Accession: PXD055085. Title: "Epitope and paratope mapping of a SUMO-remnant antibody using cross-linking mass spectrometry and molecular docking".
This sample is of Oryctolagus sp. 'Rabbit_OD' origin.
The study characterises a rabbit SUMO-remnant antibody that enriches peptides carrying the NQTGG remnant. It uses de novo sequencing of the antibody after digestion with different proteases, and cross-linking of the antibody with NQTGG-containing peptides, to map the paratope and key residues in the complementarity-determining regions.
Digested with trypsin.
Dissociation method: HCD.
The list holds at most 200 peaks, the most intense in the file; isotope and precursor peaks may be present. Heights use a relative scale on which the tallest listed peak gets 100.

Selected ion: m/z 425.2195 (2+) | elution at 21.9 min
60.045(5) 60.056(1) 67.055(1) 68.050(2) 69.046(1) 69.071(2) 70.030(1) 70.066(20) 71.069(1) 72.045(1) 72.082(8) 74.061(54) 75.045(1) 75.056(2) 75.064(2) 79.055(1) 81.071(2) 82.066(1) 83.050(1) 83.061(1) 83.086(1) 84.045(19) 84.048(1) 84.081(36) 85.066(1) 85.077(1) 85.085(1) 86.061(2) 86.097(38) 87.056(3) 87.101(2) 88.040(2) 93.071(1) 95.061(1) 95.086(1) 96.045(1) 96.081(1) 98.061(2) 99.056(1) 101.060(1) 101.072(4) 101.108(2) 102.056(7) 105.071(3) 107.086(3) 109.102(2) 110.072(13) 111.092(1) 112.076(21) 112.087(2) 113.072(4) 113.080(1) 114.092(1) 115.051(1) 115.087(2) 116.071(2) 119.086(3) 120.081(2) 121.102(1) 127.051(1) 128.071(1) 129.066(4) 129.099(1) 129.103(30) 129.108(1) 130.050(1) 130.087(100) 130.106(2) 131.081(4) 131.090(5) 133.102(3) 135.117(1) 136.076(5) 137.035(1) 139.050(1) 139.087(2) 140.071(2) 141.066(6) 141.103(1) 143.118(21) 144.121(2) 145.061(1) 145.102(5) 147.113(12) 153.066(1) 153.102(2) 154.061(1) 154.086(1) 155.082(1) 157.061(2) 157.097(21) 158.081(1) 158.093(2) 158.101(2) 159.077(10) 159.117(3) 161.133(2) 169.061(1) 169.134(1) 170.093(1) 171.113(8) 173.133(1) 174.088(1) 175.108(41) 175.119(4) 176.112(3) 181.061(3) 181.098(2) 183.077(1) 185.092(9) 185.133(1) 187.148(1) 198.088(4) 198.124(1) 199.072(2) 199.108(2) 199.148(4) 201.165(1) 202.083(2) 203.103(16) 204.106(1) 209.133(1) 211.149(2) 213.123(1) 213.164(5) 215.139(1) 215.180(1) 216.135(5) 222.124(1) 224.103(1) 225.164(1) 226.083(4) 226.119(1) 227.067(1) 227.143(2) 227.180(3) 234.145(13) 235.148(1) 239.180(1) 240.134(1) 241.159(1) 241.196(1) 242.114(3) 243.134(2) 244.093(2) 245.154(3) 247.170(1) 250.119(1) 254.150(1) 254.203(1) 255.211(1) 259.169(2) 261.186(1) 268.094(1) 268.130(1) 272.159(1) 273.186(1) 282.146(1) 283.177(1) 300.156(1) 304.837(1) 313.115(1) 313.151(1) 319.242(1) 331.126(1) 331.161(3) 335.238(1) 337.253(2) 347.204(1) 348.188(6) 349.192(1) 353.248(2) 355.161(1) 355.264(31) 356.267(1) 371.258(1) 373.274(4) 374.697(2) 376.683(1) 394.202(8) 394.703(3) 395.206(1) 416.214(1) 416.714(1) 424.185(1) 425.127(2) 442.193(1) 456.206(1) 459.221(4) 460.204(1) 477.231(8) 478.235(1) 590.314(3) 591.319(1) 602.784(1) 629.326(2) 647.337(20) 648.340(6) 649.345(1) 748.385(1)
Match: TTGIENSK [99%]
Molecular formula: C34H60N10O15 | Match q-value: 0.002 | Termini: one end was not made by the enzyme | Order taken from the database: none
Assigned peaks: 60.045 Imm-S, 74.061 a1, 75.064 a1 isotope, 84.045 Imm-E-H2O, 84.081 Imm-K-NH3, 85.085 Imm-K-NH3 isotope, 86.097 Imm-L/I, 87.056 Imm-N, 87.101 Imm-L/I isotope, 101.108 Imm-K, 102.056 Imm-E, 129.103 y1-H2O, 130.087 y1-NH3, 131.081 int(TG-CO), 131.090 y1-NH3 isotope, 141.066 int(TG-H2O), 143.118 int(GI-CO), 144.121 int(GI-CO) isotope, 147.113 y1, 159.077 int(TG), 171.113 int(GI), 174.088 int(NS-CO), 175.108 a2, 176.112 a2 isotope, 185.092 b2-H2O, 202.083 int(NS), 203.103 b2, 204.106 b2 isotope, 215.139 int(IE-CO), 216.135 y2-H2O, 226.083 int(EN-H2O), 234.145 y2, 235.148 y2 isotope, 242.114 b3-H2O, 243.134 int(IE), 244.093 int(EN), 254.150 int(TGI-H2O), 272.159 int(TGI), 282.146 int(GIE-H2O), 300.156 int(GIE), 313.115 int(ENS-H2O), 331.126 int(ENS), 331.161 y3-NH3, 348.188 y3, 349.192 y3 isotope, 374.697 y7++, 416.214 precursor-H2O++, 459.221 y4-H2O, 460.204 y4-NH3, 477.231 y4, 478.235 y4 isotope, 590.314 y5, 591.319 y5 isotope, 629.326 y6-H2O, 647.337 y6, 648.340 y6 isotope, 649.345 y6 2nd isotope, 748.385 y7